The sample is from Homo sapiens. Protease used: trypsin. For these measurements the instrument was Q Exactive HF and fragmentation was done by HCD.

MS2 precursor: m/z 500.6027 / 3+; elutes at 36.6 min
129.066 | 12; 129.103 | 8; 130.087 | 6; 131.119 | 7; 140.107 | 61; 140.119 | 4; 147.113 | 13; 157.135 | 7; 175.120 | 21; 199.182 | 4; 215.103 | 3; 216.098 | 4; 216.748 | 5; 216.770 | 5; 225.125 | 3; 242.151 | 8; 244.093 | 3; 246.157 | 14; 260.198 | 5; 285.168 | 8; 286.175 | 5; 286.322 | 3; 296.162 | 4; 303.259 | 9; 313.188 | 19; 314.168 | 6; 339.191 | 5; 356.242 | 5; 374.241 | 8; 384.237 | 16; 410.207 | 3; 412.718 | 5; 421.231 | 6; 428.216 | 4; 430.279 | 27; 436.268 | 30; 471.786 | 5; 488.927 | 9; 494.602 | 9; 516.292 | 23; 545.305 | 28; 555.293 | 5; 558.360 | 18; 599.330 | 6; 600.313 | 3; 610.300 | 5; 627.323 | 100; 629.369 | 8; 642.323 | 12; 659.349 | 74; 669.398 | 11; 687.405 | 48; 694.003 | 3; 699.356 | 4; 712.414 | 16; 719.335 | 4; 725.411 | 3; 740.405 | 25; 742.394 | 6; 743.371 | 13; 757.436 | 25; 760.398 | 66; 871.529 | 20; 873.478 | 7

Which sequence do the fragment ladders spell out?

The precursor ion (m/z 500.6027, charge 3+) has a neutral mass of 1498.786 Da.

Beginning at water plus a proton (19.018), read the y ions from the C-terminus:
y1 175.120: +156.102 = R
y2 246.157: +71.037 = A
y 430.279: +184.122 = possibly A + L/I
y 545.305: +115.026 = D
y 659.349: +114.044 = N
y 760.398: +101.049 = T
y 873.478: +113.080 = L/I
Gap between the last y ion and the whole peptide (MH+): 626.32 = a gap of unknown composition

b ladder from the N-terminus, baseline proton = 1.007:
b2 285.168: +284.161 = possibly Q + R
b3 384.237: +99.069 = V
b5 627.323: +243.086 = possibly D + Q, or E + N, or G + W
b6 740.405: +113.082 = L/I

These singly charged ions give only part of the sequence: {284.161}V{243.086}LTND{184.122}AR. I and L are not distinguished.

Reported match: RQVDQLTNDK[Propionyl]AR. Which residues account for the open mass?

- RQ: calculated 284.160, observed 284.161
- DQ: calculated 243.086, observed 243.086
- K[Propionyl]: calculated 184.121, observed 184.122
Whole peptide: calculated 1498.785 Da, measured 1498.786.

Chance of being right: 0.90
Labelled peaks:
ion	m/z
y1	175.120
internal VD	215.103
internal TN	216.098
internal QL	242.151
internal DQ	244.093
y2	246.157
b2	285.168
b5++	314.168
a3	356.242
b3	384.237
b7-NH3++	412.718
b7++	421.231
y3	430.279
precursor-H2O+++	494.602
y4	545.305
a5	599.330
b5-NH3	610.300
b5	627.323
y5-NH3	642.323
y5	659.349
a6	712.414
b6	740.405
y6-NH3	743.371
y6	760.398
y7	873.478